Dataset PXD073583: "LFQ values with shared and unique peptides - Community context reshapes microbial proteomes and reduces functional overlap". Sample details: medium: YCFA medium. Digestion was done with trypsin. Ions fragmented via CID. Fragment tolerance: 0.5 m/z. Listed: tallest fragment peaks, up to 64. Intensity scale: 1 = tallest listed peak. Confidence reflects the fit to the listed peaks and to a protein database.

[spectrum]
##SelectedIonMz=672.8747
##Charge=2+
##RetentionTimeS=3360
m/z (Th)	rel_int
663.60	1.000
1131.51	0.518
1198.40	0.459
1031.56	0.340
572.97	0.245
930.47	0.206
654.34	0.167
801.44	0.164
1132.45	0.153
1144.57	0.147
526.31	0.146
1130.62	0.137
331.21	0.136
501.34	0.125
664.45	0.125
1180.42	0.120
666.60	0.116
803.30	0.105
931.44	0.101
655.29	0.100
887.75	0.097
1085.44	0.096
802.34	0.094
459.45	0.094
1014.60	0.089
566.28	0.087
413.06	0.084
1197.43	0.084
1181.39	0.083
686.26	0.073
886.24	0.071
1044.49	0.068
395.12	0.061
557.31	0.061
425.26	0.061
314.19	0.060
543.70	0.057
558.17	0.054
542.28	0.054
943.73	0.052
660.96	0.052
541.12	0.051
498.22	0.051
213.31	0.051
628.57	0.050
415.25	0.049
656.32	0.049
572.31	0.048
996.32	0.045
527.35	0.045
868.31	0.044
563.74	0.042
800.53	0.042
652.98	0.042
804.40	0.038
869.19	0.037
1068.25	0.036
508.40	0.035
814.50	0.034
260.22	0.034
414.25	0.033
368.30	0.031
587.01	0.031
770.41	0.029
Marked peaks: {"y2": 260.22, "y3": 331.21, "y4": 459.45, "y5": 572.31, "y7": 801.44, "y8": 930.47, "y9": 1031.56, "y10": 1144.57, "y10++": 572.97, "b4": 415.25, "b9": 1014.60, "b10": 1085.44, "b5-H2O": 526.31, "prec-H2O++": 663.60, "b5-H2O iso1": 527.35, "y7 iso1": 802.34, "y8 iso1": 931.44}
Peptide call: SLLTEDNLQALK (0.99)
Modified residues: none | Calculated mass: 1343.7296 Da | Bond coverage: 8 of 11 | Protein: Putative endopeptidase (SAMN02745229_03745, A0A1M6EM26) | Residues: 306-317 | Measured neutral mass: 1343.735 Da | Cleavage: one end was not made by the enzyme | Residues the ladder does not order: S1-L2, D6-N7, L11-K12